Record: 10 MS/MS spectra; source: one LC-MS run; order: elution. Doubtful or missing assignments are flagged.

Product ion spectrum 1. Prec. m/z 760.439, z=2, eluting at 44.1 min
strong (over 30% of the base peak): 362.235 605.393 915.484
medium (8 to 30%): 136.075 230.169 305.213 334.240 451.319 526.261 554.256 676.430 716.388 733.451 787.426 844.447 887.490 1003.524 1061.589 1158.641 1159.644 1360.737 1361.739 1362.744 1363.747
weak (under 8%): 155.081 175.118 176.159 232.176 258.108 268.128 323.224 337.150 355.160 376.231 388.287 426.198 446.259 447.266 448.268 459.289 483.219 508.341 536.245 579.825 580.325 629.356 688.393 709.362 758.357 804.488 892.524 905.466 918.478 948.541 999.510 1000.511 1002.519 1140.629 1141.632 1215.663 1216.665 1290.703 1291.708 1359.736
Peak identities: int PG = 155.081; int P[+15.9949]GS = 258.108; int PP[+15.9949]G = 268.128; cleaved tag = 305.213; a1 = 334.240; int PP[+15.9949]GS = 355.160; b1 = 362.235; int PP[+15.9949]GSA = 426.198; y7^2 = 446.259; y1 = 451.319; b2 = 459.289; int PP[+15.9949]GSAG = 483.219; y2 = 508.341; y10^2 = 579.825; y3 = 605.393; b4 = 629.356; y4 = 676.430; a5 = 688.393; b5 = 716.388; y5 = 733.451; b6 = 787.426; y6 = 804.488; b7 = 844.447; a8 = 887.490; b8 = 915.484; y8 = 948.541; y9 = 1061.589; y10-H2O = 1140.629; y10-H2O M+1 = 1141.632; y10 = 1158.641
Leading candidate: [+304.2071]-GPP[+15.9949]GSAGAPGK[+304.2071], 0.90
Chemical formula: C54[13C]14H112N14[15N]4O20; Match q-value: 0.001; Organism: Homo sapiens

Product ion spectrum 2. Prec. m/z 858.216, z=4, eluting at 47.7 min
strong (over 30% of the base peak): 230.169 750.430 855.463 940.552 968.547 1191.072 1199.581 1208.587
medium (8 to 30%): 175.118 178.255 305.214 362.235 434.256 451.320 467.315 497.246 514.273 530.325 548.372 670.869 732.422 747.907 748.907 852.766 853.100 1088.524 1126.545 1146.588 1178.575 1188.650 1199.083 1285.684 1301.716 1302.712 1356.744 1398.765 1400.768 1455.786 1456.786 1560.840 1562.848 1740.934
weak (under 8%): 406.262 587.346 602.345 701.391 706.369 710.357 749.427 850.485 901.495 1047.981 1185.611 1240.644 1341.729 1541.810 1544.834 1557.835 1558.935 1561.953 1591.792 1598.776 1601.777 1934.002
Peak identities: none
Leading candidate: unassigned

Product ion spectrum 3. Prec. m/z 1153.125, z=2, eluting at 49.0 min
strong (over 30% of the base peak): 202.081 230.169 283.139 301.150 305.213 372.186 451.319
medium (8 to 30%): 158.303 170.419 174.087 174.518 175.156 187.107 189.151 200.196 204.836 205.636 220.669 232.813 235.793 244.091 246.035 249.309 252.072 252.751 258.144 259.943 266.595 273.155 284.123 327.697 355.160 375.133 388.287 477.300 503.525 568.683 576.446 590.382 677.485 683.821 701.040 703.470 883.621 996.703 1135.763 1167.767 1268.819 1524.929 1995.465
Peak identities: a2 = 174.087; int SV = 187.107; b2 = 202.081; int DQ = 244.091; int SVA = 258.144; a3 = 273.155; b3-H2O = 283.139; b3-NH3 = 284.123; b3 = 301.150; cleaved tag = 305.213; b4-NH3 = 355.160; b4 = 372.186; int MDQ = 375.133; y1 = 451.319; y2 = 883.621; y3 = 996.703; y5 = 1167.767; y6 = 1268.819; y8 = 1524.929
Leading candidate: NSVAYMDQQTGNLK[+304.2071]K[+304.2071], 0.99
Chemical formula: C87[13C]14H167N23[15N]4O31S; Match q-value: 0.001; Organism: Homo sapiens

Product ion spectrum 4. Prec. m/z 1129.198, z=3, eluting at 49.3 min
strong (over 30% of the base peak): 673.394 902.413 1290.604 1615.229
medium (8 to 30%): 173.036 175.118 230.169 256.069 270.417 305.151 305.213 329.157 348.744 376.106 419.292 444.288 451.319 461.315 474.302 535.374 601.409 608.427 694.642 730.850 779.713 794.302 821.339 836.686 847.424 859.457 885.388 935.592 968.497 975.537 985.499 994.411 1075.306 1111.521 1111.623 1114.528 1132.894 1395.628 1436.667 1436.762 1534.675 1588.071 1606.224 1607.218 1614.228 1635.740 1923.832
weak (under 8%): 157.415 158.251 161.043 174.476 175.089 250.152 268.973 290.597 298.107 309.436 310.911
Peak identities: y1 = 175.118; cleaved tag = 305.213; y3-NH3 = 329.157; b1 = 461.315; b3 = 673.394; b5 = 859.457; y8-NH3 = 885.388; y8 = 902.413; b9 = 1290.604; b23^2 = 1606.224
Leading candidate: [+304.2071]-RPDGEGC[+57.0215]VDENEC[+57.0215]QTK[+304.2071]PGIC[+57.0215]ENGR, 0.90
Chemical formula: C123[13C]14H223N39[15N]4O50S3; Organism: Homo sapiens

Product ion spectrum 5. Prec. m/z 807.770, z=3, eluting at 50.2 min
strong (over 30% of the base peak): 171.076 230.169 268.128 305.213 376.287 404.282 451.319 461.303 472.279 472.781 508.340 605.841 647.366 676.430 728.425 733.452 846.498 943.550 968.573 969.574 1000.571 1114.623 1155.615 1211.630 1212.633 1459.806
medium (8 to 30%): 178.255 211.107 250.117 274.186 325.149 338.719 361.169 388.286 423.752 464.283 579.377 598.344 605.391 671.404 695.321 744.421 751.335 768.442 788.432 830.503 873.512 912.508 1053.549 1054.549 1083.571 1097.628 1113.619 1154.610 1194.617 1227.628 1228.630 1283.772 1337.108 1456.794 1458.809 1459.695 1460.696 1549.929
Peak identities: int P[+15.9949]G = 171.076; int PP[+15.9949] = 211.107; int GPP[+15.9949] = 268.128; cleaved tag = 305.213; int GPP[+15.9949]G = 325.149; y4^2 = 338.719; a1 = 376.287; b1 = 404.282; y6^2 = 423.752; y1 = 451.319; b2 = 461.303; y7^2 = 472.279; y2 = 508.340; y3 = 579.377; y10^2 = 605.841; b4 = 671.404; y4 = 676.430; b5 = 728.425; y5 = 733.452; y6 = 846.498; b7 = 912.508; y7 = 943.550; y8 = 1000.571; b9 = 1083.571; y9 = 1113.619; b10 = 1154.610; b10 M+1 = 1155.615; b11 = 1211.630; b11 M+1 = 1212.633
Leading candidate: [+304.2071]-VGPP[+15.9949]GPSGNAGPP[+15.9949]GPP[+15.9949]GPAGK[+304.2071], 0.65

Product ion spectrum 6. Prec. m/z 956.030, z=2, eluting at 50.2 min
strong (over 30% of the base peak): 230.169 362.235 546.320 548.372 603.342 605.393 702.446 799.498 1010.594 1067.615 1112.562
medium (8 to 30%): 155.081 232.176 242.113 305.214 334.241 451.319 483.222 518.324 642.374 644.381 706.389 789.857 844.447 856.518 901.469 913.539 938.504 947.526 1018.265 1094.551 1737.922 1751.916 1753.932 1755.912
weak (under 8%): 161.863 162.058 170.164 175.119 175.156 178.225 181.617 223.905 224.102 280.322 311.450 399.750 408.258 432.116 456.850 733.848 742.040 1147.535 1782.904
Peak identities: int GP = 155.081; int P[+15.9949]Q = 242.113; cleaved tag = 305.214; a1 = 334.241; b1 = 362.235; y1 = 451.319; int PSGP[+15.9949]Q = 483.222; a3 = 518.324; b3 = 546.320; y2 = 548.372; b4 = 603.342; y3 = 605.393; y4 = 702.446; y5 = 799.498; b6 = 844.447; y6 = 856.518; b7 = 901.469; y7 = 913.539; parent-NH3^2 = 947.526; y8 = 1010.594; y9 = 1067.615; b10-H2O = 1094.551; b10 = 1112.562
Leading candidate: [+304.2071]-GPSGP[+15.9949]QGPGGPPGPK[+304.2071], 0.75

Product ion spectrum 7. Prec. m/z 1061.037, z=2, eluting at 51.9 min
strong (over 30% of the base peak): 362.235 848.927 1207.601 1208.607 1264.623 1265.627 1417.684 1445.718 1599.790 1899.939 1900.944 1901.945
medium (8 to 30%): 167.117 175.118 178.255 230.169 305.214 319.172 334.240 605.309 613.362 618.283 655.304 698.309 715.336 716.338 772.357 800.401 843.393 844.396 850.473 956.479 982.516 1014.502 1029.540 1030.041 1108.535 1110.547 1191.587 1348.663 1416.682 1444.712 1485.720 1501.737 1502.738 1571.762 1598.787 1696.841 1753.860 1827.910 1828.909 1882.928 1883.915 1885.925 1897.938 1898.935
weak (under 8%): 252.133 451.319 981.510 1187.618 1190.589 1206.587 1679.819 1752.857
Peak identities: y1 = 175.118; int PPG = 252.133; cleaved tag = 305.214; y3 = 319.172; a1 = 334.240; b1 = 362.235; b4 = 613.362; y6 = 618.283; y7-NH3 = 698.309; y7 = 715.336; y8 = 772.357; y9 = 843.393; y9 M+1 = 844.396; b7-CH4SO = 850.473; y10 = 956.479; y12 = 1110.547; y13 = 1207.601; y13 M+1 = 1208.607; y14 = 1264.623; y14 M+1 = 1265.627; y16-CH4SO = 1444.712; y16-CH4SO M+1 = 1445.718; y17-CH4SO = 1501.737; y18-CH4SO = 1598.787
Leading candidate: [+304.2071]-GPPGPM[+15.9949]GPPGLAGPP[+15.9949]GESGR, 0.55; or [+304.2071]-GPPGP[+15.9949]MGPPGLAGPP[+15.9949]GESGR, 0.15
Same sequence; the site is what is uncertain.

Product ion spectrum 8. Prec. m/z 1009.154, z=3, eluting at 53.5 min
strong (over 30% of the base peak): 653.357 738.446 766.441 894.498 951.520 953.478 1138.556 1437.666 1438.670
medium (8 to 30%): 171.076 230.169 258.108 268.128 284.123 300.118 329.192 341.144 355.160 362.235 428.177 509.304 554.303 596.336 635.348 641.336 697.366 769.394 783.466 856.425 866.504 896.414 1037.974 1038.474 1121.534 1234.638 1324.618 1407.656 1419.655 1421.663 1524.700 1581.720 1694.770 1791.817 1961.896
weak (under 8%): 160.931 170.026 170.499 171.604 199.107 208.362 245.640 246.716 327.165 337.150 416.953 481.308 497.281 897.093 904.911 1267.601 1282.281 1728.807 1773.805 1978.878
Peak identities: int GP[+15.9949] = 171.076; int EQ = 258.108; int P[+15.9949]GP = 268.128; int GP[+15.9949]P[+15.9949] = 284.123; int P[+15.9949]GE = 300.118; y3 = 329.192; int GP[+15.9949]P[+15.9949]G = 341.144; int PP[+15.9949]GS = 355.160; b1 = 362.235; int P[+15.9949]GEQ = 428.177; a2 = 481.308; y5 = 497.281; b2 = 509.304; y6 = 554.303; b3 = 596.336; b4-H2O = 635.348; y7 = 641.336; b4 = 653.357; a5 = 738.446; b5 = 766.441; y9 = 769.394; y10 = 856.425; a6 = 866.504; b6 = 894.498; y20^2 = 896.414; b7 = 951.520; y11 = 953.478; y23^2 = 1037.974; y23^2 M+1 = 1038.474; y13-NH3 = 1121.534; y13 = 1138.556; b10 = 1234.638; y14 = 1267.601; y15 = 1324.618; y16-H2O = 1419.655; y16 = 1437.666; y16 M+1 = 1438.670; y17 = 1524.700; y18 = 1581.720; y19 = 1694.770; y20-H2O = 1773.805; y20 = 1791.817; y22 = 1961.896
Leading candidate: [+304.2071]-GFSGLQGP[+15.9949]P[+15.9949]GPP[+15.9949]GSP[+15.9949]GEQGPSGASGPAGPR, 0.75

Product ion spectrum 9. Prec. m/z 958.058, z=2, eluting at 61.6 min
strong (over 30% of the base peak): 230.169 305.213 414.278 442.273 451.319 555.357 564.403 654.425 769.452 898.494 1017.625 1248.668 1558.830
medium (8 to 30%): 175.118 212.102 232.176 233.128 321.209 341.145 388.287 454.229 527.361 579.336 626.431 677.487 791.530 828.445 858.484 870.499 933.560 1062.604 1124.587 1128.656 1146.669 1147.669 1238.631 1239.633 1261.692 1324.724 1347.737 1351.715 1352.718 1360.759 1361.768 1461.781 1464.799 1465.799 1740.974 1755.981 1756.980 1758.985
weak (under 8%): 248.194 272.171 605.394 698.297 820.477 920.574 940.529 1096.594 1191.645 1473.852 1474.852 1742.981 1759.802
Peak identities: cleaved tag = 305.213; int PQ[+0.9840]N = 341.145; a1 = 414.278; b1 = 442.273; y1 = 451.319; int PQ[+0.9840]NL = 454.229; a2 = 527.361; b2 = 555.357; y2 = 564.403; a3 = 626.431; b3 = 654.425; y3 = 677.487; b4 = 769.452; y4 = 791.530; a5 = 870.499; b5 = 898.494; y5 = 920.574; y6 = 1017.625; a7 = 1096.594; b7 = 1124.587; y7-H2O = 1128.656; y7 = 1146.669; y7 M+1 = 1147.669; b8 = 1238.631; b8 M+1 = 1239.633; y8 = 1261.692; b9 = 1351.715; b9 M+1 = 1352.718; y9 = 1360.759; y9 M+1 = 1361.768; b10 = 1464.799; y10 = 1473.852; y10 M+1 = 1474.852
Leading candidate: [+304.2071]-HLVDEPQ[+0.9840]NLIK[+304.2071], 0.99
Chemical formula: C74[13C]14H145N17[15N]4O25; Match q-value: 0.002; Organism: Bos taurus

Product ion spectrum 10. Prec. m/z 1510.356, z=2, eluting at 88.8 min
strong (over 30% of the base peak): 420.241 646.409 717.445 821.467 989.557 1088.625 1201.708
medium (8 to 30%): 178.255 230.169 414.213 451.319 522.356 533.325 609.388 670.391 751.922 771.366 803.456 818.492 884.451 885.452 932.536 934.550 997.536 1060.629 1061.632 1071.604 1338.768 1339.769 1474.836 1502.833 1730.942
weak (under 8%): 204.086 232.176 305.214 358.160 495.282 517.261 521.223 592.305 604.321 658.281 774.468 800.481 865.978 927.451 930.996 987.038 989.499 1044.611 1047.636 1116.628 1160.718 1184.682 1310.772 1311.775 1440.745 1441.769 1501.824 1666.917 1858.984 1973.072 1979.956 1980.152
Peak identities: cleaved tag = 305.214; int IDE = 358.160; int IHY = 414.213; b1 = 420.241; y1 = 451.319; int YIDE = 521.223; y2 = 522.356; b2 = 533.325; y3 = 609.388; b3 = 646.409; b4 = 717.445; b5-H2O = 800.481; y5-H2O = 803.456; b5 = 818.492; y5 = 821.467; b6 = 932.536; y6 = 934.550; b7 = 989.557; y7 = 1047.636; a8 = 1060.629; a8 M+1 = 1061.632; b8-NH3 = 1071.604; b8 = 1088.625; y8 = 1160.718; b9-NH3 = 1184.682; b9 = 1201.708; a10 = 1310.772; a10 M+1 = 1311.775; b10 = 1338.768; b10 M+1 = 1339.769; b11 = 1501.824; b11 M+1 = 1502.833; b14 = 1858.984
Leading candidate: [+304.2071]-DILATNGVIHYIDELLIPDSAK[+304.2071] isolated at M+1, 0.99
Chemical formula: C125[13C]14H226N28[15N]4O41; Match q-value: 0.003; Organism: Homo sapiens

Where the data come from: The specimen is from Homo sapiens. Sample conditions: strain: IMR-90; material: lung fibroblast culture supernatant (secretome); method: TMT multiplexed, Orbitrap Fusion Lumos; extract: tryptic peptides. enzyme=trypsin.